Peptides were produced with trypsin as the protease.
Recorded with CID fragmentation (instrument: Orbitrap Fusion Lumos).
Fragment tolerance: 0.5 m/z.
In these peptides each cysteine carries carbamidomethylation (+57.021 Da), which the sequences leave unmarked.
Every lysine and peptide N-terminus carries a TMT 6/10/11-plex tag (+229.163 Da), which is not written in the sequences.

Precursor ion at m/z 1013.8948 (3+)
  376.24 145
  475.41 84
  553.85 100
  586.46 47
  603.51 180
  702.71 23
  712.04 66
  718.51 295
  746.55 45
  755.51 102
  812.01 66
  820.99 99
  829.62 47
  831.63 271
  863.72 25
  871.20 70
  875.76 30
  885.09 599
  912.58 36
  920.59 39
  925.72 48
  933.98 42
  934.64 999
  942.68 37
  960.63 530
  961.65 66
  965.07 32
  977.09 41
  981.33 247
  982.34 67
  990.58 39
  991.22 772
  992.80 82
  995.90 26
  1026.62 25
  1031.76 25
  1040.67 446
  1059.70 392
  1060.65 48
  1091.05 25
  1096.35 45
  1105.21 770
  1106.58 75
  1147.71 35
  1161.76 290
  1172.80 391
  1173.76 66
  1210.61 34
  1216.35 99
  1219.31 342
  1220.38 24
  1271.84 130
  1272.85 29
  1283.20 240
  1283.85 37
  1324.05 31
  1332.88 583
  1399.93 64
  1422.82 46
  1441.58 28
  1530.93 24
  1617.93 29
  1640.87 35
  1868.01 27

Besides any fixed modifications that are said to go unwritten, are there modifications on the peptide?
No, there is none to report.

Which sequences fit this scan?
1. KFEQDTSQSMQVLVEIDQVK (99%)

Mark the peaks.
{"376.24": "y1", "475.41": "y2", "553.85": "b5++", "586.46": "y3-NH3", "603.51": "y3", "712.04": "b8++", "718.51": "y4", "755.51": "b9++", "812.01": "b10-H2O++", "820.99": "b10++", "831.63": "y5", "863.72": "b3", "885.09": "b11++", "925.72": "b12-H2O++", "934.64": "b12++", "942.68": "y6-H2O", "960.63": "y6", "961.65": "y6 M+1", "991.22": "b13++", "1031.76": "b14-H2O++", "1040.67": "b14++", "1059.70": "y7", "1060.65": "y7 M+1", "1105.21": "b15++", "1106.58": "b5", "1161.76": "b16++", "1172.80": "y8", "1173.76": "y8 M+1", "1219.31": "b17++", "1271.84": "y9", "1272.85": "y9 M+1", "1283.20": "b18++", "1332.88": "b19++", "1399.93": "y10", "1422.82": "b8", "1530.93": "y11", "1617.93": "y12", "1640.87": "b10", "1868.01": "b12"}